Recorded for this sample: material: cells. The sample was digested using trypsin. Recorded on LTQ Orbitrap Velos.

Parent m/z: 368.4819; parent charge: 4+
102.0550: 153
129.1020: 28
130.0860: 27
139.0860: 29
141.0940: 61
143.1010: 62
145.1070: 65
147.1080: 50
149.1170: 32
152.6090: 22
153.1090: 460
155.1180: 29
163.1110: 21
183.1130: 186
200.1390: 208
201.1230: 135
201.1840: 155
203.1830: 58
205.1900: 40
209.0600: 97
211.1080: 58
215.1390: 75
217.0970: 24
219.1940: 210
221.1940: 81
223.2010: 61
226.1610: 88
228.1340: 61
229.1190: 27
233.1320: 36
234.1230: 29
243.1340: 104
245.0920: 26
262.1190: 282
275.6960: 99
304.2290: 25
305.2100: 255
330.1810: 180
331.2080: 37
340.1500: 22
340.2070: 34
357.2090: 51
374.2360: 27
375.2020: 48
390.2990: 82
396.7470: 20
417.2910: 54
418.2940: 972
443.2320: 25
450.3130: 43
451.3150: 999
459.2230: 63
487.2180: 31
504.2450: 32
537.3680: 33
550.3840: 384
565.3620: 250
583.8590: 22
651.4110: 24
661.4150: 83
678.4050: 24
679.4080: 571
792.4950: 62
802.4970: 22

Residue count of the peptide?
Its length is 7 residues.

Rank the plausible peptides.
  [+304.2054]-IFNIEVK[+304.2054]	near certain

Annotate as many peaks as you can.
{"immonium E": 102.0550, "int(NI-CO)": 200.1390, "int(EV-CO)": 201.1230, "int(EV-H2O)": 211.1080, "int(IE-CO)": 215.1390, "y1++": 226.1610, "int(NI)": 228.1340, "int(EV)": 229.1190, "int(FN-CO)": 234.1230, "int(IE)": 243.1340, "int(FN)": 262.1190, "y2++": 275.6960, "intact tag": 305.2100, "y3-H2O++": 331.2080, "int(FNI)": 375.2020, "a1+": 390.2990, "b1+": 418.2940, "y1+": 451.3150, "int(FNIE)": 504.2450, "a2+": 537.3680, "y2+": 550.3840, "b2+": 565.3620, "a3+": 651.4110, "y3-H2O+": 661.4150, "b3+": 679.4080, "b4+": 792.4950}

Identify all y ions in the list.
y1 and y2.

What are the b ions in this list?
b1, b2, b3 and b4.

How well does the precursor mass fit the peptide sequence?
Since the calculated m/z is 368.4840, the error works out to -5.6 ppm.

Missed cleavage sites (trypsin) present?
None.